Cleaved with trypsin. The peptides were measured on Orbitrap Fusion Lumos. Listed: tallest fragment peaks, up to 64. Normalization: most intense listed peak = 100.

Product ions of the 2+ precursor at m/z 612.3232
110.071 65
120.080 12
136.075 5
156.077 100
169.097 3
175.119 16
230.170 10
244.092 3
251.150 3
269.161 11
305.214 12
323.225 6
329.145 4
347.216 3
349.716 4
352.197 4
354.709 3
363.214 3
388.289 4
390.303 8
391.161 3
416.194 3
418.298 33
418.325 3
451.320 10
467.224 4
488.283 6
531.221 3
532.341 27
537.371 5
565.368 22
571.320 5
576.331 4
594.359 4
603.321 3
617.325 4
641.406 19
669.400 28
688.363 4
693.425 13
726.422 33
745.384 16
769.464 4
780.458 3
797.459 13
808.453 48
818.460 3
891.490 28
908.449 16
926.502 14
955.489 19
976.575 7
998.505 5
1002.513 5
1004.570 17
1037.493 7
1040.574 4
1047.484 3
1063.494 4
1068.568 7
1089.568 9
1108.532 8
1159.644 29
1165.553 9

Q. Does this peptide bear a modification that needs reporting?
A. Yes; a TMTpro tag on the N-terminus and oxidation on M5.

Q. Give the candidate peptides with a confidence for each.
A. [TMTpro]-LFQDM[Oxidation]LH, probability 99%

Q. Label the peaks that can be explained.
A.
mz,ion
110.071,immonium H
120.080,immonium F
156.077,y1
244.092,int QD
251.150,y2-H2O
269.161,y2
305.214,whole tag
352.197,y3-CH4SO
390.303,a1
391.161,int FQD
416.194,y3
418.298,b1
467.224,y4-CH4SO
531.221,y4
537.371,a2
565.368,b2
603.321,parent-H2O++
693.425,b3
780.458,a4
808.453,b4
891.490,b5-CH4SO
955.489,b5
1004.570,b6-CH4SO
1040.574,a6
1068.568,b6

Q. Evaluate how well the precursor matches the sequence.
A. The error is -1.8 ppm, given a calculated m/z of 612.3243.